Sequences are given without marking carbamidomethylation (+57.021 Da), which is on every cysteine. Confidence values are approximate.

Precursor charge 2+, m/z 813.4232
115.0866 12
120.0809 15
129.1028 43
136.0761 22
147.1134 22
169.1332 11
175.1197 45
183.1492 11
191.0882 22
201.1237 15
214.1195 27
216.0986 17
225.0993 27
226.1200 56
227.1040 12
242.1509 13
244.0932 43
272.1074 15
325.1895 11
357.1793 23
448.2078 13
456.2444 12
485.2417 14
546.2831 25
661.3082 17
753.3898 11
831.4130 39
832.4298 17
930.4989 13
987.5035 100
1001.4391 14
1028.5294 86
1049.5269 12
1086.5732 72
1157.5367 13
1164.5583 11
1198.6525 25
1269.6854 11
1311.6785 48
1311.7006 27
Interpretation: VNTPQVGVAVDNAWR
ID confidence: very high
Modified residues: none; Precursor error: -0.2 ppm; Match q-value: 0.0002; Taxon: Streptomyces rimosus; Precursor neutral mass: 1624.832 Da
Peaks accounted for:
115.0866 12 none
120.0809 15 none
129.1028 43 none
136.0761 22 none
147.1134 22 none
169.1332 11 none
175.1197 45 y1
183.1492 11 none
191.0882 22 none
201.1237 15 none
214.1195 27 b2
216.0986 17 none
225.0993 27 none
226.1200 56 none
227.1040 12 none
242.1509 13 none
244.0932 43 none
272.1074 15 none
325.1895 11 PQV internal
357.1793 23 none
448.2078 13 none
456.2444 12 none
485.2417 14 none
546.2831 25 y4
661.3082 17 y5
753.3898 11 none
831.4130 39 y7
832.4298 17 none
930.4989 13 none
987.5035 100 y9
1001.4391 14 none
1028.5294 86 none
1049.5269 12 none
1086.5732 72 y10
1157.5367 13 none
1164.5583 11 none
1198.6525 25 none
1269.6854 11 none
1311.6785 48 y12
1311.7006 27 none

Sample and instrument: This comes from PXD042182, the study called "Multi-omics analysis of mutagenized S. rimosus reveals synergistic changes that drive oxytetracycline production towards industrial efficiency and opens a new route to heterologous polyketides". In terms of species, the sample is from Streptomyces rimosus subsp. rimosus. Proteins were proteolysed with trypsin. Note that the instrument was Q Exactive HF. Processing: isotope clusters collapsed and converted to charge 1; other peaks left as measured.